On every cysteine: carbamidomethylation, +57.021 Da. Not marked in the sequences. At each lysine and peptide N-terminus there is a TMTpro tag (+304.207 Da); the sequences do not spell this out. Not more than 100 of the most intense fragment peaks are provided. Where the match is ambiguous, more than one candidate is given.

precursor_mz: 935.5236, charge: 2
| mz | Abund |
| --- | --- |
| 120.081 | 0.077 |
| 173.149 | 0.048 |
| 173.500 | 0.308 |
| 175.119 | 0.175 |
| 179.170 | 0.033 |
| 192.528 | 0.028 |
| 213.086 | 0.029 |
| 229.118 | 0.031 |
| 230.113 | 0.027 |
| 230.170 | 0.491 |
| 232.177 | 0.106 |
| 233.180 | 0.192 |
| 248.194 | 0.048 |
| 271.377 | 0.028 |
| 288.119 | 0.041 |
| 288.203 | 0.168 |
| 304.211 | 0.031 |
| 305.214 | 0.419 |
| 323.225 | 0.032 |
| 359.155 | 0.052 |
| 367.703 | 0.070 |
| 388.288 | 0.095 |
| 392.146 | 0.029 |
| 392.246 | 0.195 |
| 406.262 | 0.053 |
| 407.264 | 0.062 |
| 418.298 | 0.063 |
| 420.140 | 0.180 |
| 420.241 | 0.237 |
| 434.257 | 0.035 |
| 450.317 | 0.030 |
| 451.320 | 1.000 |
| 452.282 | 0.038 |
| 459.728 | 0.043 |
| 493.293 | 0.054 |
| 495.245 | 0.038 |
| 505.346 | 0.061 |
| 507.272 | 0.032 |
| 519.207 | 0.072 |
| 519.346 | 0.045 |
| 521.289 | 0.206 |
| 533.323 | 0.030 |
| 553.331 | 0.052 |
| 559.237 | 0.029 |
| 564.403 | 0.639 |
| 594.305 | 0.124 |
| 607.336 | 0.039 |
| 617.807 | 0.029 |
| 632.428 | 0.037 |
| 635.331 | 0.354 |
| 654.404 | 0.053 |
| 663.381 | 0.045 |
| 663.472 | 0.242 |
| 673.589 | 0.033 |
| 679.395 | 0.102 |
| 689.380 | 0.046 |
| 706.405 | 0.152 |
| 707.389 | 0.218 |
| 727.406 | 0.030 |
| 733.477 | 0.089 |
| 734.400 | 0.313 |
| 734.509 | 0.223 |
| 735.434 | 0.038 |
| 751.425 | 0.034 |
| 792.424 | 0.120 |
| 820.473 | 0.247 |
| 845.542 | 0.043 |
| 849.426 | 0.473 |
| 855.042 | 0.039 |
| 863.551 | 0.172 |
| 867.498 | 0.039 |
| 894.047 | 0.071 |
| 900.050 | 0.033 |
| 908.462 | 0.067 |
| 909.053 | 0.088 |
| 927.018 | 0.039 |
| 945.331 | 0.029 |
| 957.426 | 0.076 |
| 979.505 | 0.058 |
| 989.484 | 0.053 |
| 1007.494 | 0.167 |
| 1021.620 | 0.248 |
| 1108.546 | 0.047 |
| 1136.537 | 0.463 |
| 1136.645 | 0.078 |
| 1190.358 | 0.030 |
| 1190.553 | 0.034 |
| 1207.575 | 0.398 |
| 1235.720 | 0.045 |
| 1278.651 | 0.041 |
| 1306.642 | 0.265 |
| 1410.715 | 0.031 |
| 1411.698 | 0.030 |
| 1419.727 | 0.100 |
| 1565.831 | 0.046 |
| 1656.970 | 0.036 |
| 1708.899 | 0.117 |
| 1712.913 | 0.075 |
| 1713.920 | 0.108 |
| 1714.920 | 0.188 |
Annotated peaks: 451.32 -> y1 +K; 564.40 -> y2 +L; 663.47 -> y3 +V; 734.51 -> y4 +A; 863.55 -> y5 +E; 1021.62 -> y7 +SA; 1136.65 -> y8 +D; 1235.72 -> y9 +V; 392.25 -> b1 +S; 521.29 -> b2 +E; 635.33 -> b3 +N; 734.40 -> b4 +V; 849.43 -> b5 +D; 1007.49 -> b7 +SA; 1136.54 -> b8 +E; 1207.58 -> b9 +A; 1306.64 -> b10 +V; 1419.73 -> b11 +L; 845.54 -> y5-H2O; 989.48 -> b7-H2O; 1190.55 -> b9-NH3; 493.29 -> a2; 607.34 -> a3; 706.41 -> a4; 979.51 -> a7; 1108.55 -> a8; 1278.65 -> a10; 927.02 -> p-NH3(2+); 288.12 -> internal SAE; 359.16 -> internal SAEA; 305.21 -> whole tag
Call: SENVDSAEAVLK, firm, 99%
Formula: C68[13C]14H138N16[15N]4O28
Monoisotopic mass: 1869.0341 Da
Precursor mass error: -0.8 ppm
Matched intensity: 55%
Bond coverage: 10 of 11
Measured neutral mass: 1869.033 Da
Order not fixed by the main ion series: S6-A7

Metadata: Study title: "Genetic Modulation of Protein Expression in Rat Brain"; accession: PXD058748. The biological source of the sample is Rattus norvegicus. The sample: material: whole brain. Digestion of the proteins employed trypsin. Tandem mass spectra were obtained on Orbitrap Fusion by means of HCD fragmentation.